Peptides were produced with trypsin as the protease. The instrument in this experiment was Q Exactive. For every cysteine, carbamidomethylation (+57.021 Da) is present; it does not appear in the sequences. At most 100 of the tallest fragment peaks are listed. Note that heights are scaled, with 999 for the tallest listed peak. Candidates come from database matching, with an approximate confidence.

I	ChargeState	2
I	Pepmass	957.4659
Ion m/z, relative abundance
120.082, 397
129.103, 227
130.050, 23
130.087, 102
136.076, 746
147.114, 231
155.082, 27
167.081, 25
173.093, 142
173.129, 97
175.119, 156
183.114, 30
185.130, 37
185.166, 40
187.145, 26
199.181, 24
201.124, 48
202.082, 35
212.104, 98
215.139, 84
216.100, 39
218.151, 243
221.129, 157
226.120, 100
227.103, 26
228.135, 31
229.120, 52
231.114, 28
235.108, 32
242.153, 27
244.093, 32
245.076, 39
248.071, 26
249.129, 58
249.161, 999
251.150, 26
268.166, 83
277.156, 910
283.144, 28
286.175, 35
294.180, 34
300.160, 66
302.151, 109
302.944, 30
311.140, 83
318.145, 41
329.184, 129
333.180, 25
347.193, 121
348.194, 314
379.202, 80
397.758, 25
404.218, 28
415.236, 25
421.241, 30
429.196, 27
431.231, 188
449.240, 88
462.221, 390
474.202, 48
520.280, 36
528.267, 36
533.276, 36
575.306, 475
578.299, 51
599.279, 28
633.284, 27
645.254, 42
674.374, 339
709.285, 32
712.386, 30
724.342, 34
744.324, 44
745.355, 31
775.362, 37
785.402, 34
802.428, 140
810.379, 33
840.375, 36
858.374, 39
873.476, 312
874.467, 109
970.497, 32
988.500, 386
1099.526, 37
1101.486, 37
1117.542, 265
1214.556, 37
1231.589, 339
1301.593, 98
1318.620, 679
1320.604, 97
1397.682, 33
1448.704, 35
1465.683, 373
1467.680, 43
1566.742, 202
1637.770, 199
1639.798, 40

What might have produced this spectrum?
YLATFSNEDAQVLDEAK
Conf.: 0.99

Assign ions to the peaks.
m/z 120.082: immonium F
m/z 129.103: y1-H2O
m/z 130.087: y1-NH3
m/z 136.076: immonium Y
m/z 147.114: y1
m/z 155.082: int(AT-H2O)
m/z 173.093: int(AT)
m/z 185.130: int(LA)
m/z 201.124: y2-NH3
m/z 202.082: int(SN)
m/z 216.100: int(NE-CO)
m/z 218.151: y2
m/z 228.135: int(QV)
m/z 229.120: int(LD)
m/z 235.108: int(FS)
m/z 244.093: int(NE)
m/z 245.076: int(ED)
m/z 249.161: a2
m/z 268.166: int(LAT-H2O)
m/z 277.156: b2
m/z 286.175: int(LAT)
m/z 329.184: y3-H2O
m/z 347.193: y3
m/z 348.194: b3
m/z 431.231: b4-H2O
m/z 449.240: b4
m/z 462.221: y4
m/z 575.306: y5
m/z 578.299: b5-H2O
m/z 674.374: y6
m/z 724.342: y13-H2O++
m/z 775.362: y14-NH3++
m/z 785.402: y7-NH3
m/z 802.428: y7
m/z 810.379: y15-H2O++
m/z 873.476: y8
m/z 970.497: y9-H2O
m/z 988.500: y9
m/z 1099.526: y10-H2O
m/z 1117.542: y10
m/z 1214.556: y11-NH3
m/z 1231.589: y11
m/z 1301.593: y12-NH3
m/z 1318.620: y12
m/z 1465.683: y13
m/z 1566.742: y14
m/z 1637.770: y15